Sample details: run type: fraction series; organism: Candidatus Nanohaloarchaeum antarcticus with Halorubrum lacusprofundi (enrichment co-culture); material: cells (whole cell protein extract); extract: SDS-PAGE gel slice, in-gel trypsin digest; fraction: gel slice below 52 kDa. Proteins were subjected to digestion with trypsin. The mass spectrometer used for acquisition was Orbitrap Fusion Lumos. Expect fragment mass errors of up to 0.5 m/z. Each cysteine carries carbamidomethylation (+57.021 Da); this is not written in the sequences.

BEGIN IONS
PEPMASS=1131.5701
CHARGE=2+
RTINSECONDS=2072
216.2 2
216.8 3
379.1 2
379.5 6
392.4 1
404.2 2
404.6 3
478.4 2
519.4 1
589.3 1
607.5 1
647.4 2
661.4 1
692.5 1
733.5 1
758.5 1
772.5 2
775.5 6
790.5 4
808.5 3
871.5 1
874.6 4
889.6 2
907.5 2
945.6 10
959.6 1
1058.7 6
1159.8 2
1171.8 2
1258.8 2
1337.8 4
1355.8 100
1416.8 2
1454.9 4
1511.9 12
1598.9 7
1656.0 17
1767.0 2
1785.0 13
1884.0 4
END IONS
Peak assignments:
404.2  y4
519.4  y5
775.5  y7
874.6  y8
945.6  y9
1058.7  y10
1171.8  y11
1258.8  y12
1355.8  y13
1454.9  y14
1511.9  y15
1656.0  y17
1785.0  y18
1884.0  y19
216.2  b2
379.5  b3
478.4  b4
607.5  b5
808.5  b8
907.5  b9
758.5  y7-NH3
1337.8  y13-H2O
1767.0  y18-H2O
733.5  b7-H2O
790.5  b8-H2O
889.6  b9-H2O
Rank 1: SQYVEGSGVPSLIAVQQDATGR 99%
Formula: C96H156N28O35
Calculated mass: 2261.1288 Da
Error: -1.4 ppm
Intensity explained: 88%
Observed mass: 2261.126 Da
Order taken from the database: S1-Q2, G6-S7, A19-R22